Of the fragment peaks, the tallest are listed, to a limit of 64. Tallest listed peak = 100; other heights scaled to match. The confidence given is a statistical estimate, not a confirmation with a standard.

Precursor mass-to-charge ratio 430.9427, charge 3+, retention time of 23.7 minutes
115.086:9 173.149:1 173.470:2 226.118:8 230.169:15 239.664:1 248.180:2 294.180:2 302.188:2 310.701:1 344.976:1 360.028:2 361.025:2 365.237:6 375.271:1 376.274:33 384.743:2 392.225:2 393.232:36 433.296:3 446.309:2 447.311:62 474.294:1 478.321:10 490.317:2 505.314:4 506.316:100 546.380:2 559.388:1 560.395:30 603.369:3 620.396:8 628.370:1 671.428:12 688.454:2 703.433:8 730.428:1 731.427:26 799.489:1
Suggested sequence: (tmt)-YLPQLAK(tmt), 99%
Theoretical neutral mass: 1289.8113 Da; Mass error: -3.9 ppm; Intensity explained: 86%; Protein match: glutaryl-CoA dehydrogenase (ETF) (CTHT_0016680, G0S2B8)
Fragment matches: b2 506.316 | y2 447.311 | b1 393.232 | y1 376.274 | y3 560.395 | b4 731.427 | whole tag 230.169 | y4-NH3 671.428 | a2 478.321 | a4 703.433 | PQ internal 226.118 | a1 365.237 | b3 603.369 | y4 688.454 | y5-NH3(2+) 384.743

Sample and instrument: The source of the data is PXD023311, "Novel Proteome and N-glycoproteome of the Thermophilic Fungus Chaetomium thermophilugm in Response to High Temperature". The analysed material came from Thermochaetoides thermophila. Conditions of this sample: strain: CGMCC 3.17990; material: mycelium; medium: CCM medium; time: 3 days growth; temperature: 30, 50 and 55 °C mixed in one TMT set; fraction: 9. Digestion protease: trypsin. The mass spectrometer used was Q Exactive Plus, with HCD as the fragmentation method.